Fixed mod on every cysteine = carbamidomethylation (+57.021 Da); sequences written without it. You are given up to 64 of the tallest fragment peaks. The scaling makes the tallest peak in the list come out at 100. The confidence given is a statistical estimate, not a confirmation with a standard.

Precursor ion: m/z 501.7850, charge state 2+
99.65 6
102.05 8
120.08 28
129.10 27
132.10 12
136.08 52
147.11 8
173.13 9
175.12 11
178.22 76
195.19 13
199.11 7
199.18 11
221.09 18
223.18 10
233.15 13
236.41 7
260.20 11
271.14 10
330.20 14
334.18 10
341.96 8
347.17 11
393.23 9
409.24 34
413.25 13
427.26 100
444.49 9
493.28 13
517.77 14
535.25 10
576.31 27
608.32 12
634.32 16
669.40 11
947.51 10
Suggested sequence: YGLK(gg)PPTL
Certainty: 0.99
Modifications: a diglycine remnant of ubiquitin on K4
Precursor mass error: +0.9 ppm
Bonds covered: 6 of 7
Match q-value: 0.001
From protein: Mitochondrial import receptor subunit TOM70 (TOMM70, O94826)
Location: 601-608
Annotated peaks: 132.10 y_1 | 233.15 y_2 | 330.20 y_3 | 427.26 y_4 | 669.40 y_5 | 221.09 b_2 | 334.18 b_3 | 576.31 b_4 | 409.24 y_4-H2O | 493.28 p-NH3++ | 199.11 int PT | 136.08 immonium Y

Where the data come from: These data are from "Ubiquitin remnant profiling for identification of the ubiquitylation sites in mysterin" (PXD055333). Sample source (organism): Homo sapiens. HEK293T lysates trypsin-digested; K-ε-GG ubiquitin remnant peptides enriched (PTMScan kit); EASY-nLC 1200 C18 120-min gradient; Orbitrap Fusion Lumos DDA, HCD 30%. Sample details: strain: HEK293T; material: cells; extract: K-ε-GG ubiquitin remnant peptide enrichment. Proteins were cut into peptides with trypsin. Instrument: Orbitrap Fusion Lumos, HCD.